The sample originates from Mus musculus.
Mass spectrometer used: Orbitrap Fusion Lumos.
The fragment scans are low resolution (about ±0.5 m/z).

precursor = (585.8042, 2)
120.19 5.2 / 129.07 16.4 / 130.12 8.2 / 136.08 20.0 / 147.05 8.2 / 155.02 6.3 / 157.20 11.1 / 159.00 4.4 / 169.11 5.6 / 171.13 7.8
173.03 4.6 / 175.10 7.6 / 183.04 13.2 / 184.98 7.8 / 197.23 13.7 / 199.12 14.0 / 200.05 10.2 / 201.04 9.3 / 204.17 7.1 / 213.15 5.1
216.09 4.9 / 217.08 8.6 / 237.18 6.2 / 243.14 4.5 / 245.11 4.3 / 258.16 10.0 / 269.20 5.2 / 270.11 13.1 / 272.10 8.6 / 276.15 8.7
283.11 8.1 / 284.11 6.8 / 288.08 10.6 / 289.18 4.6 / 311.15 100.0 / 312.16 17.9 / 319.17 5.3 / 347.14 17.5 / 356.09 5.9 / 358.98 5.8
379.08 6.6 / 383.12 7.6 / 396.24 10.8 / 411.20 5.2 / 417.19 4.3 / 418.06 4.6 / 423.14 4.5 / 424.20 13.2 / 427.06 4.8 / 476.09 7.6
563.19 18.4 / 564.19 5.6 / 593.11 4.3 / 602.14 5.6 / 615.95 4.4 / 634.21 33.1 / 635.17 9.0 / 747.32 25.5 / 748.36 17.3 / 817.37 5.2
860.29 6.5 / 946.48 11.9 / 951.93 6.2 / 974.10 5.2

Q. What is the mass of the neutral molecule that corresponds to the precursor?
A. Taking the proton mass 1.00728 off the m/z and then multiplying by 2 gives 1169.594 Da.

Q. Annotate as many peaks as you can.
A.
311.15 → b3
634.21 → y6
747.32 → y7
563.19 → y5
347.14 → y3
129.07 → y1-H2O
424.20 → b4
183.04 → b2
396.24 → a4
258.16 → y2-H2O
635.17 → y6 isotope
276.15 → y2
147.05 → y1
283.11 → a3
476.09 → y4
155.02 → a2
564.19 → y5 isotope

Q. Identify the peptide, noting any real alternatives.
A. {"(-nh3)-QAQILASEAEK": "confident"}

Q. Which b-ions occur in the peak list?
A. b2, b3 and b4.

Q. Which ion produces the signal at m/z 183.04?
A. m/z 183.04: b2, the first 2 residues (QA), charge 1+.